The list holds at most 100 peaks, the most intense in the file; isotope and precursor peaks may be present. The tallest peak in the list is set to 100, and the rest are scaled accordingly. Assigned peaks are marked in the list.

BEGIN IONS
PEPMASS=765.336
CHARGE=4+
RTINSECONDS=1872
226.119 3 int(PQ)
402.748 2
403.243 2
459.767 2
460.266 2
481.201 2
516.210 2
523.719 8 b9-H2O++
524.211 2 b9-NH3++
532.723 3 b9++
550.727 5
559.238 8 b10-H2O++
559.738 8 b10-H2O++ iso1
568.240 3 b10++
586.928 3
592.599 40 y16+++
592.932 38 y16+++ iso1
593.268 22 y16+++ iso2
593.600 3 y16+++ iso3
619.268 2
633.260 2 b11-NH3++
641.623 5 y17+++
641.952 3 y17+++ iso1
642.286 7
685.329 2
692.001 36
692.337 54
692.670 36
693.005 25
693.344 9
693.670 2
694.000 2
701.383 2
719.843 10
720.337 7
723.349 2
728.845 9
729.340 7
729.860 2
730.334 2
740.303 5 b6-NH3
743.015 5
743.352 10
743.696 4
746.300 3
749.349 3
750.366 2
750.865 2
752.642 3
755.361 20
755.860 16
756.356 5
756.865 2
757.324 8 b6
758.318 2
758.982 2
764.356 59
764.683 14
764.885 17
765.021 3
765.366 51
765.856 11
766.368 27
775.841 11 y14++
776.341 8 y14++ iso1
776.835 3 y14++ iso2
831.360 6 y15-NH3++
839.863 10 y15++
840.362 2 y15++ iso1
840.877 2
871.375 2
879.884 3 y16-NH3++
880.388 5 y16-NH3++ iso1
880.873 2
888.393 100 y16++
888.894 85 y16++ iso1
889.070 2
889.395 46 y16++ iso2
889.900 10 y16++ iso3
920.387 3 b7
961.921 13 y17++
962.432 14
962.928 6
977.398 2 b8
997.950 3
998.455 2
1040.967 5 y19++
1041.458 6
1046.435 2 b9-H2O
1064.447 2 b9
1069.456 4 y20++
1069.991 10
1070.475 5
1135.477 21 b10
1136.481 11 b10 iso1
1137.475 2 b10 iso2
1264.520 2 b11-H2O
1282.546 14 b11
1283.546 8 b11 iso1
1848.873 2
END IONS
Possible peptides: {"DNRQENYGSAFPQGGENRNENEESTSK as its M+1 isotope": "90%"}
Modified residues: none | Chemical formula: C122H185N41O52 | Calculated mass: 3056.3092 Da | Protein's organism: Homo sapiens | Neutral mass: 3057.315 Da (M+1 peak) | Residues whose order the peaks leave open: D1-N6, G14-K27

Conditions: Organism of origin: Homo sapiens. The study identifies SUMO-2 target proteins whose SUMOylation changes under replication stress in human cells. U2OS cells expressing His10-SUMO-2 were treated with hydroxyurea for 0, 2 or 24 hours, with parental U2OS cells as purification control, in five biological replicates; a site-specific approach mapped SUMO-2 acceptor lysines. Sample conditions: strain: U2OS; extract: His10-SUMO-2 conjugate purification (denaturing). enzyme=trypsin. The spectra were recorded with HCD fragmentation.